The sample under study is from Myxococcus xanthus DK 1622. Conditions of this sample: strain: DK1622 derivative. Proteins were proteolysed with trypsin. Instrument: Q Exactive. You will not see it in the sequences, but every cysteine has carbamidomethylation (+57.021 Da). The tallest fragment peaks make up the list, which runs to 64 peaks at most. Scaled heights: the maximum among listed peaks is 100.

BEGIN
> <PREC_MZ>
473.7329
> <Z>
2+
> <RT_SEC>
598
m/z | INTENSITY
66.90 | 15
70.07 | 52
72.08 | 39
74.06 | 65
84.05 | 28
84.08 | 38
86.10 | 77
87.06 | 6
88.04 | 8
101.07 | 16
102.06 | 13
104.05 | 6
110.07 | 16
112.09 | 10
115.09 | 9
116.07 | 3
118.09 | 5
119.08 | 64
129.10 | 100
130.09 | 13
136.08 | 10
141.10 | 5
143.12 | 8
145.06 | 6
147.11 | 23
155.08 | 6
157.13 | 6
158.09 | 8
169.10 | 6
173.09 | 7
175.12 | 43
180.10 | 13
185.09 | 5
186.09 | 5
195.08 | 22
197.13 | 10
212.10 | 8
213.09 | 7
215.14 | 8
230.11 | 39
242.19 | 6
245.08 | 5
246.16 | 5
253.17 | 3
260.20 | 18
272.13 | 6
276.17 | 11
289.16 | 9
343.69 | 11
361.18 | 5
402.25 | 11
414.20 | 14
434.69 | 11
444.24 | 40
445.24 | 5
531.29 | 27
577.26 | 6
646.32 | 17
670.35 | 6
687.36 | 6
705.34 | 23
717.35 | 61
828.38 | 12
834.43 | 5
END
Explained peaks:
- 175.12: y(1)
- 289.16: y(2)
- 402.25: y(3)
- 531.29: y(4)
- 646.32: y(5)
- 717.35: y(6)
- 230.11: b(2)
- 158.09: y(1)-NH3
- 272.13: y(2)-NH3
- 828.38: y(7)-NH3
- 414.20: y(7)-H2O 2+
- 212.10: b(2)-H2O
- 213.09: b(2)-NH3
- 74.06: a(1)
- 84.05: E-H2O immonium
- 86.10: L/I immonium
- 87.06: N immonium
- 88.04: D immonium
- 101.07: Q immonium
- 102.06: E immonium
- 112.09: R-NH3 immonium
Putative IDs:
  TQADELNR [0.99]
Modified residues: none
Molecular formula: C37H63N13O16
Error: -0.3 ppm
Share of listed intensity explained: 42%
Bond coverage: 6 of 7
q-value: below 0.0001
Species: Myxococcus xanthus
Observed mass: 945.451 Da
Residues the ladder does not order: T1-Q2